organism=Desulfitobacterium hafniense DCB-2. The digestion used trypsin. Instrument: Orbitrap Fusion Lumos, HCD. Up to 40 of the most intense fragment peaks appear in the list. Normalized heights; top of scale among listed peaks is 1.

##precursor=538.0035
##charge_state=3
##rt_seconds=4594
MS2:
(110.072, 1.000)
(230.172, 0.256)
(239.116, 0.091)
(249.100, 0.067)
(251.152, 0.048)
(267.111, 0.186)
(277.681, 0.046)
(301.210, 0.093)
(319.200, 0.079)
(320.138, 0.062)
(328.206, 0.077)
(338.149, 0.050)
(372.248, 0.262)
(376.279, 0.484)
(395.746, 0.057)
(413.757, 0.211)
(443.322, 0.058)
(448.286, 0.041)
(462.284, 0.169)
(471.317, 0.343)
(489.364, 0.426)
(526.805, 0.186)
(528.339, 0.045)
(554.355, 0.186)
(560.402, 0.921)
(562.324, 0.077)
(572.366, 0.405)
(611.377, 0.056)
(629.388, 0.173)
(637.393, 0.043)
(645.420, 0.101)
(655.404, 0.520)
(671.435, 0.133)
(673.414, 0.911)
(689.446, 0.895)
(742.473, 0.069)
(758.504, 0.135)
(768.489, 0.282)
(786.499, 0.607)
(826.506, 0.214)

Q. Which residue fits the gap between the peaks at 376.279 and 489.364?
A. Delta = 113.085; match: leucine or isoleucine (L/I) (residue mass 113.084).

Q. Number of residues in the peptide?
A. A total of 11 residues.

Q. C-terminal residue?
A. Residue: lysine (K).

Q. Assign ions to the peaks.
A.
y1 376.279
y2 489.364
y3 560.402
y4 689.446
y5 826.506
y5++ 413.757
b1 301.210
b2 372.248
b3 471.317
b4 572.366
b5 673.414
b6 786.499
b7++ 462.284
b8++ 526.805
b9++ 562.324
y4-H2O 671.435
b4-H2O 554.355
b5-H2O 655.404
b6-H2O 768.489
a3 443.322
a5 645.420
a6 758.504
int(HE-CO) 239.116
int(HE-H2O) 249.100
int(LH) 251.152
int(HE) 267.111
int(HEA-H2O) 320.138
int(HEA) 338.149
Imm-H 110.072
tag ion 230.172

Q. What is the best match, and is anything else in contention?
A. [+229.1629]-AAVTTLHEALK[+229.1629] [99%]

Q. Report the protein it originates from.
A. DEAD/DEAH box helicase domain protein (Dhaf_0631, B8FV51), residues 1553 to 1563.

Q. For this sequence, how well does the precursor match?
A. The mass error is +7.8 ppm, as the calculated m/z is 537.9993.

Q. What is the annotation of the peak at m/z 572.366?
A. m/z 572.366 is identified as b4, representing the first 4 residues (AAVT), charge 1+.